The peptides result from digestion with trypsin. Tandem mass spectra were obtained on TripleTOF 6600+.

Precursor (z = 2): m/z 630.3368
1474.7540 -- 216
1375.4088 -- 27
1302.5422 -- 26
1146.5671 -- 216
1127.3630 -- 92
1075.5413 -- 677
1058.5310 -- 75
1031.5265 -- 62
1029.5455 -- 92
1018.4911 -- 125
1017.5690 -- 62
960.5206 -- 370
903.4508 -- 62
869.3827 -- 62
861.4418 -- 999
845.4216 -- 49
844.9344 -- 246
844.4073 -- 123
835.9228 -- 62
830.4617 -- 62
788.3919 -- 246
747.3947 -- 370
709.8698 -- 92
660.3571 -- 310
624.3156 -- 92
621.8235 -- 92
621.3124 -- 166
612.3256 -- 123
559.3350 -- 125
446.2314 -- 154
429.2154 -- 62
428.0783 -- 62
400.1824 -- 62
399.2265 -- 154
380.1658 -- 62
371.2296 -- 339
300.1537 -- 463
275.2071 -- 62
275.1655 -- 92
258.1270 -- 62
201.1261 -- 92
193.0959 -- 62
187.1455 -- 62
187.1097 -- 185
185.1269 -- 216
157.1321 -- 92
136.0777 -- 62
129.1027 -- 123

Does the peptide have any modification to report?
Negative.

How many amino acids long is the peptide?
13 residues in total.

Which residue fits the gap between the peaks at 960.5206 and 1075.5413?
The residue matching the gap of 115.0207 is aspartate (D), residue mass 115.0269.

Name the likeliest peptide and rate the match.
IADVNSTLGNAGK
Estimated confidence: 90%
Next best: none close

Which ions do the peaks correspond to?
* 129.10 = y1-H2O+
* 157.13 = a2+
* 185.13 = b2+
* 187.11 = y2-NH3+
* 275.17 = y3+
* 300.15 = b3+
* 371.23 = a4+
* 399.23 = b4+
* 400.18 = ADVN internal
* 429.22 = y5-NH3+
* 446.23 = y5+
* 621.31 = parent-H2O++
* 621.82 = parent-NH3++
* 660.36 = y7+
* 747.39 = y8+
* 844.41 = y9-NH3+
* 861.44 = y9+
* 960.52 = y10+
* 1058.53 = y11-NH3+
* 1075.54 = y11+
* 1146.57 = y12+

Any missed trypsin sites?
None were missed.